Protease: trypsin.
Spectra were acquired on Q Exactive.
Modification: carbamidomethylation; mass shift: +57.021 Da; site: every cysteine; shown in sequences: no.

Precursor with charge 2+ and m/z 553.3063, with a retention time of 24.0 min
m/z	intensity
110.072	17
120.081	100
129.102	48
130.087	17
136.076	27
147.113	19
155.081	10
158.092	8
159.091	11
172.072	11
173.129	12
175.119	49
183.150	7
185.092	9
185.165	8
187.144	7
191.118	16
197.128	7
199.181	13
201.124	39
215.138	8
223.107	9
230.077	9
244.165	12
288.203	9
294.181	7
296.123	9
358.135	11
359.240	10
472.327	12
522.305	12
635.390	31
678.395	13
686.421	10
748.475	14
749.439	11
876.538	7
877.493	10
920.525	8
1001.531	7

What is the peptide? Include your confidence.
NDQLYLALR
P(correct): 99%

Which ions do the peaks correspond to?
175.12: y1
635.39: y5
136.08: immonium Y
748.48: y6
472.33: y4
358.14: b3
359.24: y3
230.08: b2
288.20: y2
158.09: y1-NH3
876.54: y7

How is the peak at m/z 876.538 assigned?
m/z 876.538 is due to y7, that is, the last 7 residues (QLYLALR), charge 1+.

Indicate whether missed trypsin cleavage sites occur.
None.

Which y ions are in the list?
y1, y2, y3, y4, y5, y6 and y7.